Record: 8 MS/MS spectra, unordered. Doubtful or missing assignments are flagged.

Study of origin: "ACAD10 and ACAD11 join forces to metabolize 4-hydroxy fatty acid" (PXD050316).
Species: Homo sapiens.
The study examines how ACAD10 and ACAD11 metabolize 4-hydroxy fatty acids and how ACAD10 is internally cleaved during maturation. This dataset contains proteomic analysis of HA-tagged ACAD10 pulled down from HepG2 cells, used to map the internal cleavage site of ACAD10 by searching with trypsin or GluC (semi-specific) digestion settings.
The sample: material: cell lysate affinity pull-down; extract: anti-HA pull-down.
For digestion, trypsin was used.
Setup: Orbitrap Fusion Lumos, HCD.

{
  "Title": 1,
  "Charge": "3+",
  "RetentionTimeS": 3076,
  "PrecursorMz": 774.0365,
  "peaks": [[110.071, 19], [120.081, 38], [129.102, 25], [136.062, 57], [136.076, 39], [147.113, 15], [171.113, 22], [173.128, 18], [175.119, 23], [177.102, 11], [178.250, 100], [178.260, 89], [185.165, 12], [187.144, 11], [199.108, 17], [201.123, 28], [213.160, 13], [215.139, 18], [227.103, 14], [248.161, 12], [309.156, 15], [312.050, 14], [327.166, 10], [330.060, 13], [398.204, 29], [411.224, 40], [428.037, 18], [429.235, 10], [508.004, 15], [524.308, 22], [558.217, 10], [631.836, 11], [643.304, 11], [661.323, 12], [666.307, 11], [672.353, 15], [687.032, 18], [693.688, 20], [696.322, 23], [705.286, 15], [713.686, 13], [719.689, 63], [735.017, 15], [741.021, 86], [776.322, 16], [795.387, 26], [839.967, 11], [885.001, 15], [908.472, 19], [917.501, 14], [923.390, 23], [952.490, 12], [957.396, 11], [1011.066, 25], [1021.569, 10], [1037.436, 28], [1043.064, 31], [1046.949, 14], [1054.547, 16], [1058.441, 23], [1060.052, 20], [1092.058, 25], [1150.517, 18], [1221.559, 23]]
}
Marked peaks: 147.113 y1, 248.161 y2, 696.322 y6, 795.387 y7, 398.204 y7^2+, 908.472 y8, 631.836 y12^2+, 1092.058 y21^2+, 957.396 b9, 1058.441 b10, 129.102 y1-H2O, 120.081 Imm-F, 136.076 Imm-Y
Peptide matches:
1. DGNDYSLGLTPTGVLVFEGDTK + a sodium ion in place of a proton (+21.982 Da) (site open) | tentative
Observed mass: 2319.088 Da

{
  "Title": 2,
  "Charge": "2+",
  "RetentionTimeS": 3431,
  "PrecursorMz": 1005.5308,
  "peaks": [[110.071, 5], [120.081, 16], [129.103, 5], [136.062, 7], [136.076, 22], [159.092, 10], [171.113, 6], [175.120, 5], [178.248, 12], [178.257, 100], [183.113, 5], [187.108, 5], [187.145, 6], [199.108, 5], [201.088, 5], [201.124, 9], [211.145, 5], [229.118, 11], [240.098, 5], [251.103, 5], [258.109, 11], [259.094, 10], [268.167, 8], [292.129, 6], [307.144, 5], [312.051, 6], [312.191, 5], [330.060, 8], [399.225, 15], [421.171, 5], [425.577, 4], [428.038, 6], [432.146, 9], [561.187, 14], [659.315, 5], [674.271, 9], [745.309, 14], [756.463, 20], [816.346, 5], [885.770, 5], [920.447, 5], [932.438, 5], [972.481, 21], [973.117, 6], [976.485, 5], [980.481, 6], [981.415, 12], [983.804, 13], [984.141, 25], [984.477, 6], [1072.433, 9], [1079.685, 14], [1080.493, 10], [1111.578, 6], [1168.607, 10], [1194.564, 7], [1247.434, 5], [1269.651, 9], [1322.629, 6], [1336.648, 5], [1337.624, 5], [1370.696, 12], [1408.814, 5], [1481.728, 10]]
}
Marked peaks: 659.315 y5, 1111.578 y9, 1168.607 y10, 1269.651 y11, 1370.696 y12, 229.118 b2, 399.225 b4, 1481.728 y13-NH3, 201.124 a2, 110.071 Imm-H, 120.081 Imm-F
Peptide matches:
1. DLLGIQTTGPLELLQFDH | good
Cleavages seen: 7 of 17
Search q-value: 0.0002
Protein's organism: Homo sapiens
Observed mass: 2009.047 Da

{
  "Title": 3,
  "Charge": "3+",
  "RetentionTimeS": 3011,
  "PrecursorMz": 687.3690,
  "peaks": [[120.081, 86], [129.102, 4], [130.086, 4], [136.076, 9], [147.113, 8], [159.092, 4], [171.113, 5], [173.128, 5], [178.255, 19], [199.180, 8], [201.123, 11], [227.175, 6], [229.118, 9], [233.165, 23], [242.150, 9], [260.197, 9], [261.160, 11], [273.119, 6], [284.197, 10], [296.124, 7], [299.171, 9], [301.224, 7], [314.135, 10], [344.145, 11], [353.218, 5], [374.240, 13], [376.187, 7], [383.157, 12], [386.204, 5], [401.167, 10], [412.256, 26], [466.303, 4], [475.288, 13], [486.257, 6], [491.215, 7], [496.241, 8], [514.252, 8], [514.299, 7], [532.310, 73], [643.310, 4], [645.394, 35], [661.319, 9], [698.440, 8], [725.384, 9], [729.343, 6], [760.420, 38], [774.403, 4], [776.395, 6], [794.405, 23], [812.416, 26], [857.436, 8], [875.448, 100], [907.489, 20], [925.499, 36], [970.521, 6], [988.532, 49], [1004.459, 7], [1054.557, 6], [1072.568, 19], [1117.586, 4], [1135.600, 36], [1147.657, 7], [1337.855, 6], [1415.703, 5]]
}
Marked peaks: 147.113 y1, 260.197 y2, 374.240 y3, 475.288 y4, 532.310 y5, 645.394 y6, 760.420 y7, 875.448 y8, 988.532 y9, 1135.600 y10, 776.395 y14^2+, 171.113 b2, 284.197 b3, 412.256 b4, 725.384 b7, 812.416 b8, 925.499 b9, 1072.568 b10, 1415.703 b13, 129.102 y1-H2O, 130.086 y1-NH3, 514.299 y5-H2O, 857.436 y8-H2O, 970.521 y9-H2O, 486.257 y9-NH3^2+, 1117.586 y10-H2O, 794.405 b8-H2O, 907.489 b9-H2O, 1054.557 b10-H2O, 173.128 internal SI-CO, 201.123 internal SI, 229.118 internal LD, 233.165 internal IF-CO, 242.150 internal LQ, 261.160 internal IF, 273.119 internal GTN, 296.124 internal PSE-H2O, 299.171 internal GLQ, 314.135 internal PSE, 344.145 internal LDD, 376.187 internal FLD, 386.204 internal LGTN, 401.167 internal PSES, 491.215 internal FLDD, 514.252 internal PSESI, 661.319 internal PSESIF, 120.081 Imm-F
Peptide matches:
1. LGLQPSESIFLDDLGTNLK | firm
Cleavages seen: 16 of 18
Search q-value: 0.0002
Protein's organism: Homo sapiens
Observed mass: 2059.085 Da

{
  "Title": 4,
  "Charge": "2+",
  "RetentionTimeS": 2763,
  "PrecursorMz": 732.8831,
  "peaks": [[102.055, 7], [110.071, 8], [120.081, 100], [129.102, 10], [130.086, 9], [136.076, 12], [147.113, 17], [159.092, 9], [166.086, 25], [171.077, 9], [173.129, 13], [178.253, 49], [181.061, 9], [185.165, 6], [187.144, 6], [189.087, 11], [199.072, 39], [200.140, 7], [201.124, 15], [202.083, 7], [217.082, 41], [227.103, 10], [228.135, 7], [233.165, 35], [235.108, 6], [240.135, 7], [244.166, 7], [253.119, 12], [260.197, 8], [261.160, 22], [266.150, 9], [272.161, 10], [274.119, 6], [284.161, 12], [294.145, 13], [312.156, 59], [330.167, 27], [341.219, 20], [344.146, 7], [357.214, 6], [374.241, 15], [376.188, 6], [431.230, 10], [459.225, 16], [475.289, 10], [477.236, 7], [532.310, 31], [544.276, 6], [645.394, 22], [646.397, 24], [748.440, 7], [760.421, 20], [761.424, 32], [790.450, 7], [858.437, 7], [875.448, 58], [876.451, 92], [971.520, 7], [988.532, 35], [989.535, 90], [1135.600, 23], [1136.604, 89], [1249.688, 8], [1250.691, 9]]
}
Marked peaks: 147.113 y1, 260.197 y2, 374.241 y3, 475.289 y4, 532.310 y5, 645.394 y6, 760.421 y7, 875.448 y8, 988.532 y9, 1135.600 y10, 217.082 b2, 330.167 b3, 477.236 b4, 129.102 y1-H2O, 130.086 y1-NH3, 357.214 y3-NH3, 199.072 b2-H2O, 312.156 b3-H2O, 459.225 b4-H2O, 102.055 a1, 189.087 a2, 173.129 internal SI-CO, 200.140 internal NL-CO, 201.124 internal SI, 228.135 internal NL, 233.165 internal IF-CO, 261.160 internal IF, 272.161 internal LGT, 344.146 internal LDD, 376.188 internal FLD, 120.081 Imm-F
Peptide matches:
1. ESIFLDDLGTNLK | firm
Cleavages seen: 11 of 12
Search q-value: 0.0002
Protein's organism: Homo sapiens
Observed mass: 1463.752 Da

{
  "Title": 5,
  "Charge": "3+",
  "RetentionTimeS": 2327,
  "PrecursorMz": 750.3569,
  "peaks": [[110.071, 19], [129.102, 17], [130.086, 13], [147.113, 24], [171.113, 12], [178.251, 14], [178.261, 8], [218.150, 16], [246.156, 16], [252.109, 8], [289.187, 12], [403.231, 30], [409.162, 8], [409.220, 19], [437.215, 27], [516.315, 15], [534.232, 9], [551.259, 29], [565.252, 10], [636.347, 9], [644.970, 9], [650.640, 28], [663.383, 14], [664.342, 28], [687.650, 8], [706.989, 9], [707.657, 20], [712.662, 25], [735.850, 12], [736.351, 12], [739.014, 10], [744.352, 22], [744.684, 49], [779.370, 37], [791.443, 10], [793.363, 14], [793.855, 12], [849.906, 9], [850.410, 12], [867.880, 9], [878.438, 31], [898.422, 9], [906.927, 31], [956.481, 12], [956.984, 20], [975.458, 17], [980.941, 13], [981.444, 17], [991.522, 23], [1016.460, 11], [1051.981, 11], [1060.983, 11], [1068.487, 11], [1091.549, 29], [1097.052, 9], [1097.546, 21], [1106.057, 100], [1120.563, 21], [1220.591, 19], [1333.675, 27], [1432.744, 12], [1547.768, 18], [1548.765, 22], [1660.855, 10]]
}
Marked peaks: 147.113 y1, 218.150 y2, 289.187 y3, 403.231 y4, 516.315 y5, 663.383 y6, 791.443 y7, 1091.549 y10, 1220.591 y11, 1333.675 y12, 1432.744 y13, 793.363 y14^2+, 849.906 y15^2+, 906.927 y16^2+, 975.458 y17^2+, 650.640 y17^3+, 1068.487 y19^2+, 712.662 y19^3+, 171.113 b2, 437.215 b4, 551.259 b5, 664.342 b6, 409.162 b7^2+, 980.941 b17^2+, 1016.460 b18^2+, 1051.981 b19^2+, 129.102 y1-H2O, 130.086 y1-NH3, 898.422 y16-NH3^2+, 534.232 b5-NH3, 409.220 a4, 636.347 a6, 744.352 prec-H2O^3+, 744.684 prec-NH3^3+, 252.109 internal HN, 110.071 Imm-H, 850.410 y15^2+ isotope, 981.444 b17^2+ isotope
Peptide matches:
1. LGEHNIDVLEGNEQFINAAK and a potassium ion in place of a proton (+37.956 Da), position not fixed by the fragments | good
Protein's organism: Sus scrofa
Observed mass: 2248.049 Da

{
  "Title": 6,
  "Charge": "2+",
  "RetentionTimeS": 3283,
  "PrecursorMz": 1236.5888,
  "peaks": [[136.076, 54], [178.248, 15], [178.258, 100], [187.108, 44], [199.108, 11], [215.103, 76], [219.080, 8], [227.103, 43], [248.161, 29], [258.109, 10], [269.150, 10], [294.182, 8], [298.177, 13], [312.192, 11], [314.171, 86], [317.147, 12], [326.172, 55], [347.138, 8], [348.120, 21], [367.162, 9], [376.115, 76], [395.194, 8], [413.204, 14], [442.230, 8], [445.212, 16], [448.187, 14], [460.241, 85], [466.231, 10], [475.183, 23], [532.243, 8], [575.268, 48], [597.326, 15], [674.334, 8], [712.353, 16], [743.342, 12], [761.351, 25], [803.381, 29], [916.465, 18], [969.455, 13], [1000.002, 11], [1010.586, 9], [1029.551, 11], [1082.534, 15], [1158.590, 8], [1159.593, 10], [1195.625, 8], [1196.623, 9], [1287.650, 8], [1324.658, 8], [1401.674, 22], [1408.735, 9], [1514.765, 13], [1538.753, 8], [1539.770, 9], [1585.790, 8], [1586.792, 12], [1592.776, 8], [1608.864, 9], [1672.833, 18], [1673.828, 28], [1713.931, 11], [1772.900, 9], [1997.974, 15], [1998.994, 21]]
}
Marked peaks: 248.161 y2, 460.241 y4, 575.268 y5, 674.334 y6, 803.381 y7, 916.465 y8, 1029.551 y9, 1158.590 y10, 1401.674 y12, 1514.765 y13, 1585.790 y14, 1672.833 y15, 376.115 b3, 475.183 b4, 442.230 y4-H2O, 348.120 a3, 326.172 internal VPE, 413.204 internal PEVS, 597.326 internal PEVSAL, 136.076 Imm-Y, 1159.593 y10 isotope, 1586.792 y14 isotope, 1673.828 y15 isotope
Peptide matches:
1. DN(-nh3)YVPEVSALDQEIIEVDPDTK | fair
Observed mass: 2471.163 Da

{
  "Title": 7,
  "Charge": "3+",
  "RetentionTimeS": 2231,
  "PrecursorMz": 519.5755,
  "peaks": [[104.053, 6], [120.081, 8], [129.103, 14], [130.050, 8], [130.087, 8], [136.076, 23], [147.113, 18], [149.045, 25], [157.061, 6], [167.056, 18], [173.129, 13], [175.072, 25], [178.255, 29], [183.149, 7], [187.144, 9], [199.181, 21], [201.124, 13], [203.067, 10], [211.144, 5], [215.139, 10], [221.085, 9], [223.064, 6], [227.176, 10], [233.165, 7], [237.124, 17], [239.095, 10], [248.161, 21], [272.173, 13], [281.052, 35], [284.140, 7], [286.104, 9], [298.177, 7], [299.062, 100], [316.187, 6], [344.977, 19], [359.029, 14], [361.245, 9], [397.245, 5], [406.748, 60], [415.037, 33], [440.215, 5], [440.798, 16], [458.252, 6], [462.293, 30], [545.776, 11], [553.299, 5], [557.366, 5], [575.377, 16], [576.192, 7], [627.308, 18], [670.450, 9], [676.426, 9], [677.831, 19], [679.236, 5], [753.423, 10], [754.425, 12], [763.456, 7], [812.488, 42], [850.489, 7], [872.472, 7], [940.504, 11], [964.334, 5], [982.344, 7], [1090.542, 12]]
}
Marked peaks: nothing assigned
Peptide matches: unidentified
Observed mass: 1555.705 Da

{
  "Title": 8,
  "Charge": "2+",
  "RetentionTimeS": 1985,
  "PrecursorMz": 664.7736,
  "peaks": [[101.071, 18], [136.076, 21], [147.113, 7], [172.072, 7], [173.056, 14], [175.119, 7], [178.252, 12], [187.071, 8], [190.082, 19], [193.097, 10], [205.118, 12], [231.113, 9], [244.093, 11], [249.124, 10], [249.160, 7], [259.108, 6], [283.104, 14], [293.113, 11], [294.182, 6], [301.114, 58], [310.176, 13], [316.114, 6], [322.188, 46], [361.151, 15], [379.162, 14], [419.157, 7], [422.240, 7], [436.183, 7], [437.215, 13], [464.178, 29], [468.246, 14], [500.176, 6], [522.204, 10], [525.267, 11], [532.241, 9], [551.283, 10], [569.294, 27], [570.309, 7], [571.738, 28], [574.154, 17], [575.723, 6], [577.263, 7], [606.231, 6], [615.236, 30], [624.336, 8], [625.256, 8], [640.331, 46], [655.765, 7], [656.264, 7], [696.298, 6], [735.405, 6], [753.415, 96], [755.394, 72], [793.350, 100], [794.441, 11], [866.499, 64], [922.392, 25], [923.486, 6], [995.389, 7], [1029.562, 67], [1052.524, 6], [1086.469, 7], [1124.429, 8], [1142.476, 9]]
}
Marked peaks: 205.118 y2, 500.176 y4, 696.298 y6, 793.350 y7, 922.392 y8, 1142.476 y10, 187.071 b2, 244.093 b3, 1124.429 b10, 615.236 b6-H2O, 655.765 prec-H2O^2+, 656.264 prec-NH3^2+, 294.182 internal PPV, 422.240 internal PPVQ, 101.071 Imm-Q, 136.076 Imm-Y
Peptide matches:
1. ADGYEPPVQESV with a potassium ion in place of a proton (+37.956 Da) (unlocalised) | good
Protein's organism: Homo sapiens
Observed mass: 1327.533 Da